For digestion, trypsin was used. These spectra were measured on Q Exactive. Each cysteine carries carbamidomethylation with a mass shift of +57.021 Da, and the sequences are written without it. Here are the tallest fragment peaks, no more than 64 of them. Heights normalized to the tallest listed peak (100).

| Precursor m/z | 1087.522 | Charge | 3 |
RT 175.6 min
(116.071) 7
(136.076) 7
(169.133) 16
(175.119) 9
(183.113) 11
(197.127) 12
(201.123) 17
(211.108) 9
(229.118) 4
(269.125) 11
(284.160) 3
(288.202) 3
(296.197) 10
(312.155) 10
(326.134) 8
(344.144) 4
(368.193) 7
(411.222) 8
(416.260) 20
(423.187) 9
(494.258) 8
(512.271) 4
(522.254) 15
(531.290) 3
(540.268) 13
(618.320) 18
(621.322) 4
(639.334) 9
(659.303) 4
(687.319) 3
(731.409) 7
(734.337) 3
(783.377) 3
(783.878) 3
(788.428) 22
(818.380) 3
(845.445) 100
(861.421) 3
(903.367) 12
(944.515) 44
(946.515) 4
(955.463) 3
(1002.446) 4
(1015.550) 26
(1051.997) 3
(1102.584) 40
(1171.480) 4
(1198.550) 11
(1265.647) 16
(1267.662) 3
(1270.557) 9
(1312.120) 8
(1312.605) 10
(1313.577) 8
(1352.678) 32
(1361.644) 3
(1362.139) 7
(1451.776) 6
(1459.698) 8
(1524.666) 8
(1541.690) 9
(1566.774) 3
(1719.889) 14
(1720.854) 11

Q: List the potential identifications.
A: EVDPVVYNMLHEDPGNVSYSAVGGLSDQIR
Posterior probability: 99%
Alternative assignments: none close

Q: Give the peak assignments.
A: 136.08 [immonium Y], 169.13 [internal-PV-CO], 175.12 [y1], 197.13 [internal-PV], 201.12 [a2], 211.11 [b2-H2O], 229.12 [b2], 269.13 [internal-PGN], 288.20 [y2], 296.20 [internal-PVV], 312.16 [internal-VDP], 326.13 [b3-H2O], 344.14 [b3], 368.19 [internal-PGNV], 411.22 [internal-VDPV], 416.26 [y3], 423.19 [b4-H2O], 512.27 [a5], 522.25 [b5-H2O], 531.29 [y4], 540.27 [b5], 618.32 [y5], 621.32 [b6-H2O], 639.33 [b6], 731.41 [y6], 788.43 [y7], 845.45 [y8], 944.52 [y9], 1015.55 [y10], 1102.58 [y11], 1265.65 [y12], 1352.68 [y13], 1524.67 [b13-NH3], 1541.69 [b13]

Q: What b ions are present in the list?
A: b2, b3, b5, b6 and b13.